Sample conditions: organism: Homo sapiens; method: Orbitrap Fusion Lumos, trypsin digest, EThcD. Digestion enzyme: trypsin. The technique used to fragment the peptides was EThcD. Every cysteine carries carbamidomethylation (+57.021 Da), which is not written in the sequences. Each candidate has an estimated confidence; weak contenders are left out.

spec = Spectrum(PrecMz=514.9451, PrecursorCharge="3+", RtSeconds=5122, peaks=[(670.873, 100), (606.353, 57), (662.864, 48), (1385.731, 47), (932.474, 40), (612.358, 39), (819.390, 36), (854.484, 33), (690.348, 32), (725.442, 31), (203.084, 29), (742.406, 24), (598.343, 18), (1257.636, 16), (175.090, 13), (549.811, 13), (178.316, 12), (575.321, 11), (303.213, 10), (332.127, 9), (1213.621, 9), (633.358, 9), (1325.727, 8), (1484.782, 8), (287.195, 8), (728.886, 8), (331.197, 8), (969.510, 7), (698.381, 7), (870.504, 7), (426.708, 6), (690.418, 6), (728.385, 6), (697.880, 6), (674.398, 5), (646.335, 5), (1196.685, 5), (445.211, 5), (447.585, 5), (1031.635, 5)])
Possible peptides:
  AMEIIDELEPVKR (confidence 99%)
Calculated monoisotopic mass: 1541.8123 Da | Mass error: +0.7 ppm | Neutral mass: 1541.813 Da
Peak assignments:
175.090,a2
203.084,b2
287.195,z2
303.213,y2
332.127,b3
445.211,b4
447.585,y11+++
549.811,y9++
575.321,c5
598.343,z10++
606.353,y10++
612.358,z5
662.864,z11++
670.873,y11++
690.348,c6
725.442,z6
728.385,z12++
728.886,z12++ iso1
819.390,c7
854.484,z7
870.504,y7
932.474,c8
969.510,z8
1196.685,z10+H
1257.636,c11
1325.727,z11+H
1385.731,c12